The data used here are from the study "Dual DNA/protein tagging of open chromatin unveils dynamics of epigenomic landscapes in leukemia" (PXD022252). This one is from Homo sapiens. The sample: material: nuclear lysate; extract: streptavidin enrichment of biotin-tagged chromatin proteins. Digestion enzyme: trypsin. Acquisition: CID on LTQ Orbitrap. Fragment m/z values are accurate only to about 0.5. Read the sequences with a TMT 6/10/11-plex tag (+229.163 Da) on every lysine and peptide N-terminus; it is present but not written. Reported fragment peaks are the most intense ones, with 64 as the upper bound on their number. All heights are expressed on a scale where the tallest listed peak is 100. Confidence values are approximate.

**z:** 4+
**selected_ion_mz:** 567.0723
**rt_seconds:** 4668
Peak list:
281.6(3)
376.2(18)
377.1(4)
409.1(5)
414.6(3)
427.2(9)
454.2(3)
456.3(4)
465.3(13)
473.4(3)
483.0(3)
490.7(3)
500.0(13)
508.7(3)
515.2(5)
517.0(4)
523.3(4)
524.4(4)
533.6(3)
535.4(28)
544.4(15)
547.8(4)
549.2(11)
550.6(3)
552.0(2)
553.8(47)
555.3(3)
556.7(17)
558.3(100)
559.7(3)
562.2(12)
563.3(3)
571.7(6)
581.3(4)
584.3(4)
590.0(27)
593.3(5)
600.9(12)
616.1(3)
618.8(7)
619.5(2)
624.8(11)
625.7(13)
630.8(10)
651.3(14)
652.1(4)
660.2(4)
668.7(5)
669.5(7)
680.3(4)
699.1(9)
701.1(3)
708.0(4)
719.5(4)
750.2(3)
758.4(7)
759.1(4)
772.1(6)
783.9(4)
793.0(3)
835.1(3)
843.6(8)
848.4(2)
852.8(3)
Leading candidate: QLLDETSAITLTSTWK
Estimated probability: 99%
Precursor mass error: -3.0 ppm
Explained intensity: 31%
Bond coverage: 8 of 15
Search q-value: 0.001
Protein match: Transcription elongation regulator 1 (TCERG1, O14776)
Residues: 963-978
Taxon: Homo sapiens
Neutral mass: 2264.260 Da
Fragment assignments:
* 376.2 = y(1)
* 377.1 = y(1) isotope
* 465.3 = b(6) 2+
* 535.4 = b(8)-H2O 2+
* 544.4 = b(8) 2+
* 562.2 = y(2)
* 563.3 = y(2) isotope
* 584.3 = b(3)
* 590.0 = y(8) 2+
* 600.9 = b(9) 2+
* 625.7 = y(9) 2+
* 651.3 = b(10) 2+
* 699.1 = b(11)-H2O 2+ or b(4)